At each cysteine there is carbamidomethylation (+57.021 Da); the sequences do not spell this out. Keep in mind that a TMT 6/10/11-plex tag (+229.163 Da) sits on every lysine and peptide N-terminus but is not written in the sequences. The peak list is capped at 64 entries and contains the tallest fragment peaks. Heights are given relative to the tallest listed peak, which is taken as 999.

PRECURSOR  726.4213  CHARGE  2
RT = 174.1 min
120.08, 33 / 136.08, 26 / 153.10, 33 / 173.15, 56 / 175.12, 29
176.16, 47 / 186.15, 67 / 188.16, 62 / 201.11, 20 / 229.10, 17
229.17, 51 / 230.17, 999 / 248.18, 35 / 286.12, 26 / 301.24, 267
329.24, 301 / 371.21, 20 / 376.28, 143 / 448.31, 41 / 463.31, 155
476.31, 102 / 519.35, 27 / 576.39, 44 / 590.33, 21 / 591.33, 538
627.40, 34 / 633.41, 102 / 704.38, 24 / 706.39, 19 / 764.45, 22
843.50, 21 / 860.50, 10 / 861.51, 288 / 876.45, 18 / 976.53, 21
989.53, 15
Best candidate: VFDPMGLSK
Estimated confidence: secure
PTMs: only the fixed ones | Molecular formula: C61[13C]8H112N12[15N]2O17S | Error: +1.4 ppm | Explained intensity: 85% | Bond coverage: 8 of 8 | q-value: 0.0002 | Protein: Light harvesting protein (Lhcf10_2, R1DCN2) | Neutral mass: 1450.828 Da
Ion assignments: y1 at 376.28, y2 at 463.31, y3 at 576.39, y4 at 633.41, y5 at 764.45, y6 at 861.51, y7 at 976.53, b1 at 329.24, b2 at 476.31, b3 at 591.33, b6 at 876.45, b7 at 989.53, y6-H2O at 843.50, a1 at 301.24, a2 at 448.31, int(PM-CO) at 201.11, int(PM) at 229.10, int(PMG) at 286.12, Imm-F at 120.08, cleaved tag at 230.17

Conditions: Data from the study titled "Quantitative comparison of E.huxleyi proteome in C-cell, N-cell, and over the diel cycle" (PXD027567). Species sampled: Emiliania huxleyi. Proteins were proteolysed with trypsin. Data were collected with HCD fragmentation on Q Exactive HF.